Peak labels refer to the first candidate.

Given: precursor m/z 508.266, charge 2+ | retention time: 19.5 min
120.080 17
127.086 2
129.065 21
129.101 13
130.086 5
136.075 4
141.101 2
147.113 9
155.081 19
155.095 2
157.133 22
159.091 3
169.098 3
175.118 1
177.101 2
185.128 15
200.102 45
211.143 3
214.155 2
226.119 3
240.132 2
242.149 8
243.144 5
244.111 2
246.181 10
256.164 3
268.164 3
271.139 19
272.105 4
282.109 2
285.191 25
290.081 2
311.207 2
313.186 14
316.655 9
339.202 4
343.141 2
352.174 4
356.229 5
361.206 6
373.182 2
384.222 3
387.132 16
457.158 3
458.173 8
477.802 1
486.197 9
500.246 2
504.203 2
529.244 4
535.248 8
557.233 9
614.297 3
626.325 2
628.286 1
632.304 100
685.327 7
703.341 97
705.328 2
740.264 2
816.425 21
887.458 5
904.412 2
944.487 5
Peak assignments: y1 +K at 147.113 | y2 +V at 246.181 | y3 +D at 361.206 | y4 +C[+71.0371] at 535.248 | y5 +P at 632.304 | y5^2 at 316.655 | y6 +A at 703.341 | y6^2 at 352.174 | y7 +I at 816.425 | y8 +A at 887.458 | y9 +G at 944.487 | b2 +AG at 129.065 | b3 +A at 200.102 | b4 +I at 313.186 | b5 +A at 384.222 | y1-H2O at 129.101 | y1-NH3 at 130.086 | y5-H2O at 614.297 | y6-H2O at 685.327 | a4 at 285.191 | a5 at 356.229 | internal AP-CO at 141.101 | internal AI-CO at 157.133 | internal AP at 169.098 | internal AI at 185.128 | internal GAI at 242.149 | internal PC[+71.0371]-CO at 244.111 | internal AIA at 256.164 | internal PC[+71.0371] at 272.105 | internal C[+71.0371]D at 290.081 | internal APC[+71.0371] at 343.141 | internal PC[+71.0371]D at 387.132 | internal PC[+71.0371]DV at 486.197
Top candidate: AGAIAPC[+71.0371]DVK, 90%
Elemental formula: C43H74N12O14S
Calculated monoisotopic mass: 1014.5168 Da
Cleavages seen: 9 of 9
Protein match: Large ribosomal subunit protein uL10 (rplp-0, Q93572)
Species: Caenorhabditis elegans
Order not shown by the fragments: none

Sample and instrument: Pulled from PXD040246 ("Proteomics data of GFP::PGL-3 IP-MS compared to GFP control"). The analysed material came from Caenorhabditis elegans. The sample: material: embryos; treatment: heat stress (26 °C); extract: GFP-Trap immunoprecipitation. Digestion: trypsin. MS instrument: Orbitrap Exploris 480 | fragmentation: HCD.